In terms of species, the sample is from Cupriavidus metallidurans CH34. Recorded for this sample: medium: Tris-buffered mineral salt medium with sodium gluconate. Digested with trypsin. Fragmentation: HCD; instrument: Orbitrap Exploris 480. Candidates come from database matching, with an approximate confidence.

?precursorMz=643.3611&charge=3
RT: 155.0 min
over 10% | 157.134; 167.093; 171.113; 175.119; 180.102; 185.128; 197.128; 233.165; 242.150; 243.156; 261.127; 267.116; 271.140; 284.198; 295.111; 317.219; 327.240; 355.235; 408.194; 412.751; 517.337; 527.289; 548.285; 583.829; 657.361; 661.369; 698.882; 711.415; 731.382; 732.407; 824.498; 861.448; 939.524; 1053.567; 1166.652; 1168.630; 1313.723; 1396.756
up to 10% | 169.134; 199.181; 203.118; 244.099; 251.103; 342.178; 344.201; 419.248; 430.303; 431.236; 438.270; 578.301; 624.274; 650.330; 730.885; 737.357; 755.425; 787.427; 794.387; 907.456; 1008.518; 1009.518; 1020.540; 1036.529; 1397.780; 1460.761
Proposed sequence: IAGLLM(ox)FINDIH(cam)SLGLK, 90%
Elemental formula: C88H146N22O24S
Monoisotopic mass: 1927.0601 Da
Share of listed intensity explained: 69%
Bonds covered: 13 of 16
Protein: ABC-type transporter, periplasmic component (Rmet_3518, Q1LHI6)
Protein positions: 252-268
Protein's organism: Cupriavidus metallidurans
Neutral mass: 1927.061 Da
Peaks accounted for:
- b(3)+, 242.150
- a(2)+, 157.134
- y(9)+, 1053.567
- b(2)+, 185.128
- y(11)+, 1313.723
- y(10)+, 1166.652
- y(6)+, 711.415
- internal LM(ox), 261.127
- internal LM(ox)F, 408.194
- internal GLL, 284.198
- a(4)+, 327.240
- y(11)++, 657.361
- y(7)+, 824.498
- internal M(ox)F-CO, 267.116
- b(4)+, 355.235
- y(3)+, 317.219
- y(8)+, 939.524
- y(12)++ 13C, 731.382
- y(12)-CH4SO++, 698.882
- y(5)+, 517.337
- y(10)++, 583.829
- internal GL, 171.113
- y(12)-CH4SO+, 1396.756
- internal M(ox)F, 295.111
- b(3)+ 13C, 243.156
- y(9)++, 527.289
- y(7)++, 412.751
- y(13)-CH4SO++, 755.425
- y(12)++, 730.885
- y(12)+, 1460.761
- y(4)+, 430.303
- y(13)++, 787.427